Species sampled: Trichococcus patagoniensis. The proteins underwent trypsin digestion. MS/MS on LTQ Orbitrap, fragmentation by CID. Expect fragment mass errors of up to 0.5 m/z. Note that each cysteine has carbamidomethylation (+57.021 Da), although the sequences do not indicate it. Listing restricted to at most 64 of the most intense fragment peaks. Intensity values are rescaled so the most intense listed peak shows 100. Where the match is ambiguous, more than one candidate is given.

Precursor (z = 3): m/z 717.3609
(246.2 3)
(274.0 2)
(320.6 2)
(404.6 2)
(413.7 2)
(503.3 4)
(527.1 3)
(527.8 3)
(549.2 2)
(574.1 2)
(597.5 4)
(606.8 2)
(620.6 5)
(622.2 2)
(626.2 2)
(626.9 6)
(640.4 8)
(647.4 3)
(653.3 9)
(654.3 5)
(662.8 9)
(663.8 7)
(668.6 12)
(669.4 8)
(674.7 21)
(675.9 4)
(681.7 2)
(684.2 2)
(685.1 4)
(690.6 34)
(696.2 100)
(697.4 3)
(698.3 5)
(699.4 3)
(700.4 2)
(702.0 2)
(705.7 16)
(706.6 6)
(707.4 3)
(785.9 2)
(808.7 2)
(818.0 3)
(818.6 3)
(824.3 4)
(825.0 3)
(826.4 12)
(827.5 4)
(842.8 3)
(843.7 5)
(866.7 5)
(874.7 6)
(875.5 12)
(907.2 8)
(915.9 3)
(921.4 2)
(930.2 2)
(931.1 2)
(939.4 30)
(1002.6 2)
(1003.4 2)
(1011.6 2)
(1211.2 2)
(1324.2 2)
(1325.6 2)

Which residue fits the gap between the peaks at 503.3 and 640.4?
The peaks are 137.1 apart, matching histidine (H) with residue mass 137.1.

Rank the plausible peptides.
CIKNM(+15.99)YAAENIWHSIRK
Reliability: 99%
Close rivals: none

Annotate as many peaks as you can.
246.2 [a2], 274.0 [b2], 503.3 [y4], 527.1 [y8(2+)], 640.4 [y5], 662.8 [b11(2+) or y11(2+)], 668.6 [b16(3+)], 818.0 [y13(2+)], 824.3 [b13(2+)], 826.4 [y6 or b6], 921.4 [y7-18], 939.4 [y7], 1211.2 [b10]

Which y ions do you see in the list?
y4, y5, y7, y8 and y13.

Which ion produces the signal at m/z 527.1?
The peak at m/z 527.1 is y8(2+): the last 8 residues (NIWHSIRK), charge 2+.

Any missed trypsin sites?
No cut occurred after K3 and R16, so the count is 2.

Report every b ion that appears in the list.
b2, b10, b13 and b16.